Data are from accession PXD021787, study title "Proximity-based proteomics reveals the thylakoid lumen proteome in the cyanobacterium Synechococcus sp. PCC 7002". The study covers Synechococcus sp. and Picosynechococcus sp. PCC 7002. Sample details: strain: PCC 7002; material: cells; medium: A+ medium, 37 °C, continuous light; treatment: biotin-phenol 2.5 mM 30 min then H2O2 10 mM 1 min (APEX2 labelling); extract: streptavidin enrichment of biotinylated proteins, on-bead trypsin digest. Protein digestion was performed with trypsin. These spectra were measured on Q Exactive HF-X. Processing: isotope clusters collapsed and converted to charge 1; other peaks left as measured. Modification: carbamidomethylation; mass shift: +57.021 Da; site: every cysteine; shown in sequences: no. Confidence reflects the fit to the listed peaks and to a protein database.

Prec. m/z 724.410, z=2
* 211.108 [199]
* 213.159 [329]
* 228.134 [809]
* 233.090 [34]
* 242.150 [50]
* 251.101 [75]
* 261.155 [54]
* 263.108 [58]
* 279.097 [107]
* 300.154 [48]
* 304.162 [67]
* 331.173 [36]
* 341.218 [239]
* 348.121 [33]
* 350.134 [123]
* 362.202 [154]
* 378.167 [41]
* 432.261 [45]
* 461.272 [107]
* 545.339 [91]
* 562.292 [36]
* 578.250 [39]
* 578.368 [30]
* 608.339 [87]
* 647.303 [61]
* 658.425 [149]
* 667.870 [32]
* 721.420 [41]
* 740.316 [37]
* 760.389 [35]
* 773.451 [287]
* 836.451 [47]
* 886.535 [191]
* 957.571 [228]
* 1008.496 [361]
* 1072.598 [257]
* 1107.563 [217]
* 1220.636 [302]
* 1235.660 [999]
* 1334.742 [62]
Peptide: IVYDALDIIKER 99%
Mods: none | Calculated mass: 1446.8082 Da | Explained intensity: 51% | Bonds covered: 10 of 11 | Observed mass: 1446.805 Da | Stretches of unproven order: E11-R12
Annotation: 213.159: b2, 251.101: internal YD-28, 279.097: internal YD, 300.154: internal DAL, 304.162: y2, 350.134: internal YDA, 378.167: internal VYD, 432.261: y3, 545.339: y4, 562.292: b5, 658.425: y5, 667.870: y11^2, 773.451: y6, 886.535: y7, 957.571: y8, 1072.598: y9, 1235.660: y10, 1334.742: y11